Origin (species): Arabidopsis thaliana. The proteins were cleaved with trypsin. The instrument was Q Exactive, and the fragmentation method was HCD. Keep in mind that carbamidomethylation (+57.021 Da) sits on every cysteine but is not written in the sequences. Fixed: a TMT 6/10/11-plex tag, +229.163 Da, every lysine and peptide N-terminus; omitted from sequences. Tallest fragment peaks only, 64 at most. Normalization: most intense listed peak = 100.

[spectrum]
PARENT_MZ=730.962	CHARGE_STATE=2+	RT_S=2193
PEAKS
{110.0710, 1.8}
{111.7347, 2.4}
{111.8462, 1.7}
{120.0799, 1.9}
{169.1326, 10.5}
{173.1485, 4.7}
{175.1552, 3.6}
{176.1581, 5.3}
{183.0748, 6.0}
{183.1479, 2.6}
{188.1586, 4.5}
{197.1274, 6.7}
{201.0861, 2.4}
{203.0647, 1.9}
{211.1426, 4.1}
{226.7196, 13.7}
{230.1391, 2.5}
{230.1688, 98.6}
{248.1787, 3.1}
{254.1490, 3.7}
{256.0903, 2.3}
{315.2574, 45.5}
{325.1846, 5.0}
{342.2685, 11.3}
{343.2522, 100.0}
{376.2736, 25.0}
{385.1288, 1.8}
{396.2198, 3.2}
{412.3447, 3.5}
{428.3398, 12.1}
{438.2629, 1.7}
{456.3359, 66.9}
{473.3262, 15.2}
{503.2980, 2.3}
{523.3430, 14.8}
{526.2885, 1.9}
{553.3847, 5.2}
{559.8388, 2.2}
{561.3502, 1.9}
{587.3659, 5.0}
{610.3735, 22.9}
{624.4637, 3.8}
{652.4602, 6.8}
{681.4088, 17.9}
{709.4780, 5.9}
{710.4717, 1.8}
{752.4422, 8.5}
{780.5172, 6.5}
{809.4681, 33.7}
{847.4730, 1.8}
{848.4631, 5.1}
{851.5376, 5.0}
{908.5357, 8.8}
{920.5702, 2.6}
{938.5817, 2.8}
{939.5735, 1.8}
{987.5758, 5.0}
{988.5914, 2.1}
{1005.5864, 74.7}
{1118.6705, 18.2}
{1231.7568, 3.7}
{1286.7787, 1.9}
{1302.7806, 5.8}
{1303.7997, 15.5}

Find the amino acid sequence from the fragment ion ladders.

Converting the precursor at m/z 730.962 (2+) to neutral mass gives 1459.909 Da.

Reading from the C-terminal end, the y series starts at water plus a proton (19.018):
y1 376.2736: +357.2558 = K(+229.16)
y2 523.3430: +147.0694 = F
y3 610.3735: +87.0305 = S
y4 681.4088: +71.0353 = A
y5 752.4422: +71.0334 = A
y6 809.4681: +57.0259 = G
y7 908.5357: +99.0676 = V
y8 1005.5864: +97.0507 = P
y9 1118.6705: +113.0841 = L/I
What remains between the final y ion and the whole peptide (MH+)? 342.25 = L/I with the terminal +229.16

We read the b series from the N-terminus, starting from a proton (1.007):
b1 343.2522: +342.2449 = L/I with the terminal +229.16
b2 456.3359: +113.0837 = L/I
b3 553.3847: +97.0488 = P
b4 652.4602: +99.0755 = V
b5 709.4780: +57.0178 = G
b6 780.5172: +71.0392 = A
b8 938.5817: +158.0645 = a mass that would fit A + S, or G + T
Spacing between the final b ion and MH+ minus water: 504.32 = a mass that would fit F + K(+229.16)

The sequence assigned to this spectrum is ILPVGAASFK, and its computed mass is 1459.917 Da. The masses do not tell L from I, so that choice is not read from the ladders.

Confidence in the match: almost certain, 99%
Marked peaks: 343.2522 (b_1); 230.1688 (intact tag); 1005.5864 (y_8); 456.3359 (b_2); 315.2574 (a_1); 809.4681 (y_6); 376.2736 (y_1); 610.3735 (y_3); 1118.6705 (y_9); 681.4088 (y_4); 523.3430 (y_2); 428.3398 (a_2); 169.1326 (PV-CO internal); 908.5357 (y_7); 752.4422 (y_5); 652.4602 (b_4); 197.1274 (PV internal); 780.5172 (b_6); 709.4780 (b_5); 553.3847 (b_3); 987.5758 (y_8-H2O); 325.1846 (PVGA internal); 211.1426 (LP internal); 624.4637 (a_4); 254.1490 (PVG internal); 396.2198 (PVGAA internal); 938.5817 (b_8); 183.1479 (LP-CO internal); 920.5702 (b_8-H2O); 503.2980 (y_8^2+); 559.8388 (y_9^2+); 988.5914 (y_8-H2O iso1); 120.0799 (imm. F); 710.4717 (b_5 iso1); 939.5735 (b_8 iso1)